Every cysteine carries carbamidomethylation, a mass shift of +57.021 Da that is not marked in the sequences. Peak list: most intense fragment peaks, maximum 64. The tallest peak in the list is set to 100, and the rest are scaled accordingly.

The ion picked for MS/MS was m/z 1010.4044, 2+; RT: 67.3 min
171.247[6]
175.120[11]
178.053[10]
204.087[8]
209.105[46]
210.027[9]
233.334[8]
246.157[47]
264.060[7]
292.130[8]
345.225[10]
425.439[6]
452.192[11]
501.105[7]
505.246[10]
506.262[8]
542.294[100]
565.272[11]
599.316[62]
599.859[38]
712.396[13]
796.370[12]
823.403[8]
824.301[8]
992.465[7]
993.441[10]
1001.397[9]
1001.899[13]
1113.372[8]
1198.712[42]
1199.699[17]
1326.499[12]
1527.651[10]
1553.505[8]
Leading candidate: HAQDLENLCDGDMCDAR 90%
Calculated mass: 2018.7881 Da
Precursor error: +3.1 ppm
Share of listed intensity explained: 28%
Protein match: Signal recognition particle subunit SRP68 (NEMVEDRAFT_v1g131967, A7SU98)
Neutral mass: 2018.794 Da
Order not shown by the fragments: H1-A2, Q3-D4, N7-D10, G11-D15
Peak annotations: y(1) 175.120, y(2) 246.157, y(7) 824.301, y(11) 1326.499, b(2) 209.105, b(4) 452.192, b(5) 565.272, parent-18^2 1001.397, parent-17^2 1001.899

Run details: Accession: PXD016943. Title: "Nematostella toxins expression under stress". Sample from Nematostella vectensis. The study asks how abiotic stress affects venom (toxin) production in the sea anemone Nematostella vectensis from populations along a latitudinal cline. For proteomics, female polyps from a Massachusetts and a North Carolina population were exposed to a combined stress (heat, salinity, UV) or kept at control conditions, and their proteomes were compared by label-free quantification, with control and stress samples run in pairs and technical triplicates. Digestion enzyme: trypsin. Instrument: Q Exactive (fragmentation by HCD).